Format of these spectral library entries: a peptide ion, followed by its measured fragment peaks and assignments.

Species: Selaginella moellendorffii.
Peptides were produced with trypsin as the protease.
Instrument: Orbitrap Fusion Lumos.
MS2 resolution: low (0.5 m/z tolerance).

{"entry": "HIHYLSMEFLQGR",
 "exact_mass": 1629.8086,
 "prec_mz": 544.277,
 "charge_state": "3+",
 "peakList": [[332.76, 14, "b(5)^2+"], [339.26, 13], [360.33, 20, "y(3)"], [367.34, 14], [376.36, 21, "b(6)^2+"], [416.43, 35], [417.46, 15], [431.37, 23], [432.72, 13], [441.98, 25, "b(7)^2+"], [452.23, 26], [460.37, 38], [470.41, 13], [473.45, 35, "y(4)"], [480.23, 34], [490.45, 11], [495.23, 24], [498.36, 27], [506.50, 100, "b(8)^2+"], [515.48, 29], [516.49, 38], [523.54, 19], [525.75, 26], [526.66, 43], [528.73, 13], [529.60, 11], [531.62, 17], [532.70, 38], [534.75, 85], [535.55, 75], [537.54, 29], [553.51, 13], [573.47, 76], [580.11, 61, "b(9)^2+"], [611.49, 27], [616.51, 58], [617.48, 44], [620.52, 65, "y(5)"], [621.55, 16, "y(5) isotope"], [634.56, 28], [635.45, 21], [636.60, 40, "b(10)^2+"], [638.32, 17], [652.38, 13], [653.43, 20], [664.53, 16, "b(5)"], [676.74, 22], [686.60, 22], [700.67, 35, "b(11)^2+"], [701.78, 26], [729.59, 16], [730.61, 14], [749.53, 30, "y(6)"], [750.57, 12, "y(6) isotope"], [766.62, 12], [773.68, 12], [811.58, 15], [843.69, 17], [844.71, 20], [861.63, 12], [888.69, 12], [924.61, 46], [967.65, 25, "y(8)"], [968.66, 12, "y(8) isotope"]]}
Conf.: 0.99

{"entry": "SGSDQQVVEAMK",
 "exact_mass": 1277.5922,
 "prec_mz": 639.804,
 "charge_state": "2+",
 "peakList": [[349.24, 8, "y(3)"], [472.43, 14], [478.38, 26, "y(4)"], [548.29, 10], [558.70, 11], [559.44, 15], [567.83, 21], [568.57, 9], [573.83, 10], [575.46, 8], [577.47, 20, "y(5)"], [578.73, 11], [583.74, 12], [585.38, 8, "b(6)-H2O"], [586.63, 20], [587.46, 10], [590.14, 11], [591.33, 13], [595.42, 8], [597.00, 9], [602.17, 9], [604.19, 8], [605.41, 23], [606.51, 15], [607.85, 11], [608.68, 14], [609.93, 8], [613.63, 15], [615.23, 14], [616.14, 9], [618.34, 33], [619.28, 30], [620.18, 8], [621.24, 15], [622.16, 74], [623.57, 26], [625.94, 20], [627.10, 15], [628.15, 22], [629.09, 33], [630.32, 97], [630.94, 100, "precursor-H2O^2+"], [631.54, 70], [676.48, 20, "y(6)"], [702.52, 9, "b(7)"], [752.66, 13], [767.90, 11], [771.59, 10], [776.61, 10], [787.63, 9], [794.86, 10], [801.58, 13, "b(8)"], [804.62, 14, "y(7)"], [805.63, 13], [811.70, 10], [815.28, 10], [820.33, 8], [833.67, 8], [843.64, 8], [852.81, 9], [853.63, 8], [932.77, 14, "y(8)"], [1114.84, 9], [1132.73, 16, "b(11)"]]}
Conf.: 0.99